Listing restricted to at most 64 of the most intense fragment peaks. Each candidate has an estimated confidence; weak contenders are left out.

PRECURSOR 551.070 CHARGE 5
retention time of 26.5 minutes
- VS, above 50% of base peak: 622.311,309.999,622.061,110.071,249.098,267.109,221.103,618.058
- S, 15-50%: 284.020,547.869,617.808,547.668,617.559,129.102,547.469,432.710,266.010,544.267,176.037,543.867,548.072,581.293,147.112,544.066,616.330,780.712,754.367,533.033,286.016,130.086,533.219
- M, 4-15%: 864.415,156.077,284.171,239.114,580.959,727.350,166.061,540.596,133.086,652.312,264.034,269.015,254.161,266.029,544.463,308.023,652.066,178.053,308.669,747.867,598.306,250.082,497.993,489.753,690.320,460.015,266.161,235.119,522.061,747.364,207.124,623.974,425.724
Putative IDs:
1) EHPRPHQPHQKEEEKHEWQHK (confidence 0.99)
PTMs: none; Molecular formula: C120H175N41O35; Theoretical neutral mass: 2750.3174 Da; Share of listed intensity explained: 39%; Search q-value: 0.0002; Observed mass: 2750.314 Da
Peak assignments: imm(H) 110.071; y1-H2O 129.102; y1-NH3 130.086; y1 147.112; a2 239.114; b2-H2O 249.098; y2-H2O 266.161; b2 267.109; y2 284.171; y6²⁺ 432.710; b13³⁺ 544.267; parent-H2O⁵⁺ 547.469; parent-NH3⁵⁺ 547.668; parent-NH3⁵⁺ iso1 547.869; parent-NH3⁵⁺ iso2 548.072; y4 598.306; internal PRPHQ 616.330; y14³⁺ 623.974; y10²⁺ 690.320; y5 727.350; b6 754.367; b18³⁺ 780.712; y6 864.415

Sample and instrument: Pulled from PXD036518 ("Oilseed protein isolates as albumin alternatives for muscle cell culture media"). The sample: organism: Glycine max; material: soybean protein isolate; extract: alkaline extraction, acid precipitation, soluble at pH 7.2, ultrafiltration 3 kDa. Peptides were produced with trypsin as the protease. The mass spectrometer used was Orbitrap Exploris 480, with HCD as the fragmentation method.